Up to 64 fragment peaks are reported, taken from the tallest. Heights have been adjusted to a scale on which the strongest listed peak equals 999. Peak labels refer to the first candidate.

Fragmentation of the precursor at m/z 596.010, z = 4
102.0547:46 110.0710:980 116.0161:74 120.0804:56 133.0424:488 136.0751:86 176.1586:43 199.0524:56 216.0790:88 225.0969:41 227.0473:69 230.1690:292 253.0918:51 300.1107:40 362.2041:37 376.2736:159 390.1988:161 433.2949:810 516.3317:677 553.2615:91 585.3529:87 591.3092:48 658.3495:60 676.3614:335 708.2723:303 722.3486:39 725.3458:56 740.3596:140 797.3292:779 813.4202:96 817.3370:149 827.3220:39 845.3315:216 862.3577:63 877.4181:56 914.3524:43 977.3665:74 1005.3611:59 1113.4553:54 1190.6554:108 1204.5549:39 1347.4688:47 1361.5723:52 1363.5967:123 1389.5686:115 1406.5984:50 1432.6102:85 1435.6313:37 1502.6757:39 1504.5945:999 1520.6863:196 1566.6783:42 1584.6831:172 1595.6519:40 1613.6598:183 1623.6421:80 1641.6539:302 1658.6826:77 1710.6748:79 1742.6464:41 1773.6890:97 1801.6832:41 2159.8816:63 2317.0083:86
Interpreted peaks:
* 102.0547 = imm E
* 110.0710 = imm H
* 120.0804 = imm F
* 133.0424 = imm C(cam)
* 136.0751 = imm Y
* 225.0969 = DH-28 internal
* 230.1690 = whole tag
* 253.0918 = DH internal
* 362.2041 = a1
* 376.2736 = y1
* 390.1988 = b1
* 433.2949 = y2
* 516.3317 = y3-64
* 553.2615 = b2
* 676.3614 = y4-64
* 722.3486 = y4-18
* 740.3596 = y4
* 797.3292 = b4
* 813.4202 = y5-64
* 877.4181 = y5
* 1113.4553 = b6
* 1204.5549 = y8-64
* 1361.5723 = a8
* 1389.5686 = b8
* 1504.5945 = b9
* 1520.6863 = y10-64
* 1566.6783 = y10-18
* 1584.6831 = y10
* 1613.6598 = a10
* 1623.6421 = b10-18
* 1641.6539 = b10
* 1773.6890 = a11
* 1801.6832 = b11
Candidate sequences:
1. (tmt)-C(cam)YEDC(cam)RFEDHC(cam)M(ox)GK(tmt): 99%
Mods: a TMT 6/10/11-plex tag on the N-terminus, carbamidomethylation on C1, carbamidomethylation on C5, carbamidomethylation on C11, oxidation on M12 and a TMT 6/10/11-plex tag on K14; Molecular formula: C92[13C]8H151N25[15N]2O32S4; Cleavages seen: 10 of 13; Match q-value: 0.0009; Protein match: Uncharacterized protein (NEMVEDRAFT_v1g241995, A7S0I9); Position in protein: 270-283; Protein's organism: Nematostella vectensis; Neutral mass: 2380.011 Da

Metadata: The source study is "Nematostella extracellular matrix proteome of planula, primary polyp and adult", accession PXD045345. This one is from Nematostella vectensis. Sample details: material: decellularized mesoglea (extracellular matrix). Proteolysis: trypsin. Acquisition instrument: Q Exactive.